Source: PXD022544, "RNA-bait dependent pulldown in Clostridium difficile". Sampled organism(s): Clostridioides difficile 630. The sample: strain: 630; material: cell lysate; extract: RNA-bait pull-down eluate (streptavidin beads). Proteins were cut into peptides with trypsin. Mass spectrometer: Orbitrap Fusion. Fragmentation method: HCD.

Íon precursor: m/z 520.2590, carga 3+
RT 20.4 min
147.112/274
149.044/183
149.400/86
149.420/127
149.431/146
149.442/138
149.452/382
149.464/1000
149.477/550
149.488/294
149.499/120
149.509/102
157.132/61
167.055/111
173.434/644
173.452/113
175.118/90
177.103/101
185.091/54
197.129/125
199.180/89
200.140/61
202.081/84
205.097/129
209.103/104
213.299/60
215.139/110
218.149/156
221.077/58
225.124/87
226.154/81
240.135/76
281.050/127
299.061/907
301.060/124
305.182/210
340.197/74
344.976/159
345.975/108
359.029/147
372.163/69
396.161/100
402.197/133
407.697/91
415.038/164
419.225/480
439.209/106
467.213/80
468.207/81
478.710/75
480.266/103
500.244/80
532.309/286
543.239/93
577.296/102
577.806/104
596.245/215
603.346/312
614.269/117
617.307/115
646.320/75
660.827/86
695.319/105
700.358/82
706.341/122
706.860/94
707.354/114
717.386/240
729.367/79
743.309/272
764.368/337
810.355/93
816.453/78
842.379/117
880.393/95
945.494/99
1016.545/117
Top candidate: FGSNHAEVNAINSAK [99%]
PTMs: none; Explained intensity: 30%; Protein: Riboflavin biosynthesis protein RibD (ribD, Q186Q7); Taxon: Clostridioides difficile
Ions assigned:
147.112 y1
177.103 a2
200.140 y2-18
205.097 b2
218.149 y2
305.182 y3
372.163 b7^2
396.161 GSNH internal
402.197 y4-17
419.225 y4
478.710 b9^2
532.309 y5
543.239 b5
577.296 y11^2
603.346 y6
614.269 b6
700.358 y7-17
706.341 y14^2
717.386 y7
743.309 b7
816.453 y8
842.379 b8
945.494 y9
1016.545 y10